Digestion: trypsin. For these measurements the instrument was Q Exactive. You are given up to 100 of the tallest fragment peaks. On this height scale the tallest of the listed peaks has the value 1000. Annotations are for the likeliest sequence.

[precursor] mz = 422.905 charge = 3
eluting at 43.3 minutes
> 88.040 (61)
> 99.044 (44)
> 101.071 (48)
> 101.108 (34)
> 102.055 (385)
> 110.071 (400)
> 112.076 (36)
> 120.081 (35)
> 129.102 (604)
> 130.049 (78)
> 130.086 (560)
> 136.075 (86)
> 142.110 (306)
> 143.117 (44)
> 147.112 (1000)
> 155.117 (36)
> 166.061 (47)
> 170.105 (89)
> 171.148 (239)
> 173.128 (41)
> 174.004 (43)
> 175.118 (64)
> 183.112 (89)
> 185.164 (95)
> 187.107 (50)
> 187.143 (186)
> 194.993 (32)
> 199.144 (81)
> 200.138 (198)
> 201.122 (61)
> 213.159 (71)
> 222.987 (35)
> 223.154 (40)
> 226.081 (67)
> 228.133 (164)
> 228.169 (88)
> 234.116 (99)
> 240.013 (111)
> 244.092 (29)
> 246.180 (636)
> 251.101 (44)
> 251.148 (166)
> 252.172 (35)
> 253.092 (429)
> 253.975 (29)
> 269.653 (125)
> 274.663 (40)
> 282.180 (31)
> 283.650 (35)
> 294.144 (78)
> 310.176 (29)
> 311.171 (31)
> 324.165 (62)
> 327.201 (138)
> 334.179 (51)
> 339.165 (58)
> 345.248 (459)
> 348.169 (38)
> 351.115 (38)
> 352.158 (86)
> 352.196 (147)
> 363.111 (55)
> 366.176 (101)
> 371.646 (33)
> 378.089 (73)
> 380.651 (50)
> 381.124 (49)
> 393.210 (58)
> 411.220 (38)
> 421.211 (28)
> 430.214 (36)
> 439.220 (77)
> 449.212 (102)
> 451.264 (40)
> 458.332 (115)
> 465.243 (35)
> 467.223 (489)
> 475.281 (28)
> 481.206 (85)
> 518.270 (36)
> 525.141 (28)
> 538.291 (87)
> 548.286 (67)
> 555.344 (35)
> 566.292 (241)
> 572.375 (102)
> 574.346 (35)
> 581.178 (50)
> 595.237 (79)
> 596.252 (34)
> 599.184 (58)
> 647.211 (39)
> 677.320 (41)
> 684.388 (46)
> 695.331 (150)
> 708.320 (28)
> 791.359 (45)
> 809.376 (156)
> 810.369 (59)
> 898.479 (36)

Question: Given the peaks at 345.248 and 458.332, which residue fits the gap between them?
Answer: The distance between the peaks is 113.084, which fits the residue mass of leucine or isoleucine (L/I), 113.084.

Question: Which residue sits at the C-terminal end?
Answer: Lysine [K].

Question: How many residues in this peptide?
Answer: It has 11 residues.

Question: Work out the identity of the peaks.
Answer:
  147.112 y1 +K
  246.180 y2 +V
  345.248 y3 +V
  173.128 y3^2
  458.332 y4 +I
  572.375 y5 +N
  352.196 b3 +TLH
  467.223 b4 +D
  234.116 b4^2
  566.292 b5 +V
  283.650 b5^2
  695.331 b6 +E
  348.169 b6^2
  809.376 b7 +N
  129.102 y1-18
  130.086 y1-17
  228.169 y2-18
  555.344 y5-17
  684.388 y6-17
  898.479 y8-17
  518.270 y9-17^2
  449.212 b4-18
  548.286 b5-18
  677.320 b6-18
  339.165 b6-18^2
  791.359 b7-18
  187.143 a2
  171.148 int VV-28
  185.164 int IV-28
  199.144 int VV
  200.138 int NI-28
  213.159 int IV
  223.154 int LH-28
  226.081 int EN-18
  228.133 int NI
  244.092 int EN
  251.148 int LH
  253.092 int HD
  327.201 int NIV
  352.158 int HDV
  366.176 int LHD
  465.243 int LHDV
  481.206 int HDVE
  88.040 imm. D
  101.108 imm. K
  102.055 imm. E
  110.071 imm. H

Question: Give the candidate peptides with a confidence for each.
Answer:
1. TLHDVENIVVK (prob. 99%)

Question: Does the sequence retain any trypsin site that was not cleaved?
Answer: Missed sites: 0.

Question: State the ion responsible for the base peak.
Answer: m/z 147.112 is assigned as y1, that is, the last residue (K), charge 1+.